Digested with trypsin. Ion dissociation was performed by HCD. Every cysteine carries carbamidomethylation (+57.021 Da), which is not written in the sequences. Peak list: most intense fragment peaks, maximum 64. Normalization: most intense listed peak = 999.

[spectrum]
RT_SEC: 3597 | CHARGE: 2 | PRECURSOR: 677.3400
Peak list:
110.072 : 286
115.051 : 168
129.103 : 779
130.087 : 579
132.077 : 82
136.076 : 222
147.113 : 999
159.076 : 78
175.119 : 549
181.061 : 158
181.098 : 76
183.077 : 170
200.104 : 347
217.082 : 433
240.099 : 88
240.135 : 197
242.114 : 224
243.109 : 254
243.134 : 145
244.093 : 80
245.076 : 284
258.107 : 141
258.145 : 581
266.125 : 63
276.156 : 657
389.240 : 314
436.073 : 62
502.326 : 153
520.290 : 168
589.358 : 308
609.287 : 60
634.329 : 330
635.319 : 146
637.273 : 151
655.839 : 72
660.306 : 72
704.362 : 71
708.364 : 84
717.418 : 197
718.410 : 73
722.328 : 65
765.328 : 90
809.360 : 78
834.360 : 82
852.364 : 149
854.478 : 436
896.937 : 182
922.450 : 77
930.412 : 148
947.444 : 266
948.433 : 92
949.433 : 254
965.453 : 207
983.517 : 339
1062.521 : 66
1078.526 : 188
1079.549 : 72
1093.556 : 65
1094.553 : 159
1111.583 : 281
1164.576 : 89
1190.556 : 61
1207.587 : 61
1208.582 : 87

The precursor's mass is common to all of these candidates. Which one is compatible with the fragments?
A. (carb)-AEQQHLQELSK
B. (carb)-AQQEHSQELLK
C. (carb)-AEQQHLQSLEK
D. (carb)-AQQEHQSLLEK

Candidate D.

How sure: confident, 99%
Assigned peaks:
y1: 147.113
y2: 276.156
y3: 389.240
y4: 502.326
y5: 589.358
y6: 717.418
y7: 854.478
y8: 983.517
y9: 1111.583
b1: 115.051
b2: 243.109
b5: 637.273
b6: 765.328
b7: 852.364
b8: 965.453
b9: 1078.526
b10: 1207.587
y1-H2O: 129.103
y1-NH3: 130.087
y2-H2O: 258.145
y9-H2O: 1093.556
y9-NH3: 1094.553
b7-H2O: 834.360
b8-H2O: 947.444
b8-NH3: 948.433
b10-NH3: 1190.556
QE-H2O internal: 240.099
LE internal: 243.134
QE internal: 258.107
HQ internal: 266.125
immonium H: 110.072
b10+i: 1208.582